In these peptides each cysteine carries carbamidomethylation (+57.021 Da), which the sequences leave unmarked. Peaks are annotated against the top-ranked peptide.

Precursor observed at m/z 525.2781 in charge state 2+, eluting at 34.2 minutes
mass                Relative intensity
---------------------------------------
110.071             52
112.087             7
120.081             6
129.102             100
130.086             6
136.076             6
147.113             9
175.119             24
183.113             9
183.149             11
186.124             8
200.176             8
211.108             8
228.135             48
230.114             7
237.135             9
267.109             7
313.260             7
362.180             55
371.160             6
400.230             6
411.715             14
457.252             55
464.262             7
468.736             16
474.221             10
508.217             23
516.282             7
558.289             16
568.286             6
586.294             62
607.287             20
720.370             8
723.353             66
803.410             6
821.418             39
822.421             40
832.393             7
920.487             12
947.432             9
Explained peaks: y1 +R 175.119, y3 +PQ 400.230, y4 +G 457.252, y5 +E 586.294, y6 +H 723.353, y6^2 362.180, y7 +V 822.421, y7^2 411.715, y8^2 +N 468.736, b2 +LN 228.135, b4 +VH 464.262, y5-18 568.286, b2-17 211.108, internal VH 237.135, internal HE 267.109, imm(H) 110.071, imm(R-17) 112.087
Ranking:
1. LNVHEGPQR - 99%
Formula: C44H72N16O14; Theoretical neutral mass: 1048.5414 Da; Neutral mass: 1048.542 Da

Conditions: Peptides were produced with trypsin as the protease. Instrument: Orbitrap Exploris 480, HCD.